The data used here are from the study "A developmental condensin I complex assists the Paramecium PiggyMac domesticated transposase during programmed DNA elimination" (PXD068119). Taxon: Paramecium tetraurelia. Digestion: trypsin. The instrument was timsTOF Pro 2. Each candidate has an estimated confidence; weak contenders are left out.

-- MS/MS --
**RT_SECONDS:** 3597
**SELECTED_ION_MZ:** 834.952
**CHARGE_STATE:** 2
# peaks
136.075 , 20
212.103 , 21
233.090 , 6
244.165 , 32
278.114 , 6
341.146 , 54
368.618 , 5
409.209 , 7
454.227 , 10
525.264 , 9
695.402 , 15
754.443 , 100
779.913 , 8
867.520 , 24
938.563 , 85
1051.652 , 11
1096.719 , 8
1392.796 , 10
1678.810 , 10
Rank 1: YNPNEIALPQTALPK, probability 0.90
Chemical formula: C76H121N19O23; Theoretical neutral mass: 1667.8883 Da; Matched intensity: 84%; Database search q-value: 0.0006; Protein: Uncharacterized protein (GSPATT00036290001, A0C8N8); Residues: 231-245; Organism: Paramecium tetraurelia; Precursor neutral mass: 1667.889 Da; Residues the ladder does not order: Y1-N2, P3-E5, P9-L13, P14-K15
Explained peaks: y2 244.165; y7 754.443; y8 867.520; y9 938.563; y10 1051.652; b2 278.114; internal-NP 212.103; internal-PNE 341.146; internal-PNEI 454.227; internal-PNEIA 525.264; immonium Y 136.075